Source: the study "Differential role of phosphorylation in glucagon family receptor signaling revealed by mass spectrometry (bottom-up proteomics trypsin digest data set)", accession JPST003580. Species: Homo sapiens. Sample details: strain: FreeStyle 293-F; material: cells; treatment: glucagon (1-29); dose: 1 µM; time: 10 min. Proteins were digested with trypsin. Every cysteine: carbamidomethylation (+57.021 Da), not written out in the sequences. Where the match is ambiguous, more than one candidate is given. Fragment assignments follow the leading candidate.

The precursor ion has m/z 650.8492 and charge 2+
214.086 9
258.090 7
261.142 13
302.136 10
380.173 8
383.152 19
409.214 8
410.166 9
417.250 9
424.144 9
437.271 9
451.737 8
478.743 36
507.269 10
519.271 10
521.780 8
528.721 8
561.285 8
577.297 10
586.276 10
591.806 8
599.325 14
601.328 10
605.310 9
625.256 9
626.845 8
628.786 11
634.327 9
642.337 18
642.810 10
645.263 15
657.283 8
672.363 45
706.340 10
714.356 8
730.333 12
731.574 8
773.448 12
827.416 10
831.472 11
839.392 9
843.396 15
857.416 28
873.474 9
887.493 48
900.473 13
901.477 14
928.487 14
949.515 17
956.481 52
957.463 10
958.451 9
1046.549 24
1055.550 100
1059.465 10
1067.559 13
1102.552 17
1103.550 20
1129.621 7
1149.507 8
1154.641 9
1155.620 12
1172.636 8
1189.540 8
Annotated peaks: y(9) = 1102.552, b(5) = 577.297, b(6) = 714.356, b(7) = 843.396, b(8) = 956.481, b(8)++ = 478.743, b(9) = 1055.550, b(9)-H2O++ = 519.271, a(8) = 928.487, precursor-NH3++ = 642.337, y(9) isotope = 1103.550
First choice: VVSQYHELVVQ [99%]
Chemical formula: C59H93N15O18
Precursor error: +1.2 ppm
From protein: MICOS complex subunit MIC60 (IMMT, Q16891)
Organism: Homo sapiens
Peptide ends: one end was not made by the enzyme
Order not fixed by the main ion series: S3-Y5, V10-Q11